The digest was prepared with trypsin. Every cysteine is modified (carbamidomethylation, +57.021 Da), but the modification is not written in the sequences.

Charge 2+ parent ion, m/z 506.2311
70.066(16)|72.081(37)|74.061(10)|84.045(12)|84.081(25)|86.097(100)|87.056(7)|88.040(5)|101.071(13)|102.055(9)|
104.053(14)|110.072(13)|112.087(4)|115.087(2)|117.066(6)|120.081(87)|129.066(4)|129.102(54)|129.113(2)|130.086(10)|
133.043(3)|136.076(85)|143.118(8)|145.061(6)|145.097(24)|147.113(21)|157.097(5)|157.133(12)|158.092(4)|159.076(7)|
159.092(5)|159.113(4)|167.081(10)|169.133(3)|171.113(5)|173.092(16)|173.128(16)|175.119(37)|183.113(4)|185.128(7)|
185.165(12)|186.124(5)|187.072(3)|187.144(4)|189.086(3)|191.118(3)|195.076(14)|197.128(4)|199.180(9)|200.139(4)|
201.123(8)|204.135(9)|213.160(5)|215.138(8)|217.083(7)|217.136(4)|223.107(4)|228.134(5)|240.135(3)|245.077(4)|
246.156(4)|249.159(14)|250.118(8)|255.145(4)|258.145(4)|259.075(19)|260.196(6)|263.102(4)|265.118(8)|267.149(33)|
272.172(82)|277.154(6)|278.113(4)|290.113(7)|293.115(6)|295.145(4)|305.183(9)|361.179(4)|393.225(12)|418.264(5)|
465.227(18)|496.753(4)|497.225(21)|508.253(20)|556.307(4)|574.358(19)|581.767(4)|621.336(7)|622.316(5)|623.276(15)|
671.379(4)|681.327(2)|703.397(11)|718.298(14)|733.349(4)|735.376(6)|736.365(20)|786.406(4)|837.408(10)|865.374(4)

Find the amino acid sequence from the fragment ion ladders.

Precursor (2+) at m/z 506.2311: neutral mass 1010.448 Da.

We read the y series from the C-terminus, starting from water plus a proton (19.018):
y1 175.119: +156.101 = R
y2 246.156: +71.037 = A
y3 393.225: +147.069 = F
y4 508.253: +115.028 = D
y5 623.276: +115.023 = D
y6 736.365: +113.089 = L/I
Step from the last y ion to MH+: 275.09 = possibly M(+15.99) + Q

That gives (275.09 Da)LDDFAR; these steps do not settle the rest. Mass does not tell L from I, so L stands for either.

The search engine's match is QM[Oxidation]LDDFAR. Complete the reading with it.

The gap of 275.09 is QM[Oxidation], calculated 275.094.
The peptide's calculated mass is 1010.449 Da.

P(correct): 0.99
Interpreted peaks: immonium Q-NH3 at 84.05, immonium L/I at 86.10, immonium D at 88.04, a1 at 101.07, immonium M at 104.05, immonium R-NH3 at 112.09, immonium F at 120.08, immonium R at 129.11, y1-NH3 at 158.09, y1 at 175.12, y2 at 246.16, b2-NH3 at 259.08, y3 at 393.23, precursor-H2O²⁺ at 497.23, y4 at 508.25, y5 at 623.28, y6 at 736.37
Probable co-eluting peptide: GSYEGVLTGK (2+, m/z 505.76): b2 at 145.06, y1 at 147.11, y2 at 204.14, y3 at 305.18, y4 at 418.26, y6 at 574.36, y7 at 703.40